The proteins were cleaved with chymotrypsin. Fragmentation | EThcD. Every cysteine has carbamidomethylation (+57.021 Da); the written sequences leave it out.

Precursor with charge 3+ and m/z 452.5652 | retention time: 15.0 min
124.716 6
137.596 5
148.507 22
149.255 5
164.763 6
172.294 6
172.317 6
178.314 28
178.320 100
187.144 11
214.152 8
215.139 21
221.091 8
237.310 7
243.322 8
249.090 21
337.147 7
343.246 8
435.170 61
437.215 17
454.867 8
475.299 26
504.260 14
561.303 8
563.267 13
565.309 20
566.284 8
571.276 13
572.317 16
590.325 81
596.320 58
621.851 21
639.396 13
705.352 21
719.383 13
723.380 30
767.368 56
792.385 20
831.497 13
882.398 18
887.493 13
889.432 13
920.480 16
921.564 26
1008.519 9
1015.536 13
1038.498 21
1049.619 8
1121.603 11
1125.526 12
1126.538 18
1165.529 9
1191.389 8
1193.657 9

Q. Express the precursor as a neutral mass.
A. The neutral mass is 1354.674 Da, from (m/z − 1.00728) × 3.

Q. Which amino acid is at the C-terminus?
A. It is tyrosine (Y).

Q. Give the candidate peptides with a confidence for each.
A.
#1 TISRDDSKSIAY	near certain, 99%

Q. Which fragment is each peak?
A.
* 187.14 = a2
* 215.14 = b2
* 437.22 = z4
* 475.30 = c4
* 504.26 = c9 2+
* 563.27 = z10 2+
* 565.31 = z5
* 571.28 = y10 2+
* 590.33 = c5
* 596.32 = c11 2+
* 705.35 = c6
* 767.37 = z7
* 792.39 = c7
* 882.40 = z8
* 920.48 = c8
* 1038.50 = z9
* 1125.53 = z10
* 1126.54 = z10+H

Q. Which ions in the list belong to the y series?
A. y10.

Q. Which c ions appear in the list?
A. c4, c5, c6, c7, c8, c9 and c11.

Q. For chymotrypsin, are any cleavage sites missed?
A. Count: 0.

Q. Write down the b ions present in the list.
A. b2.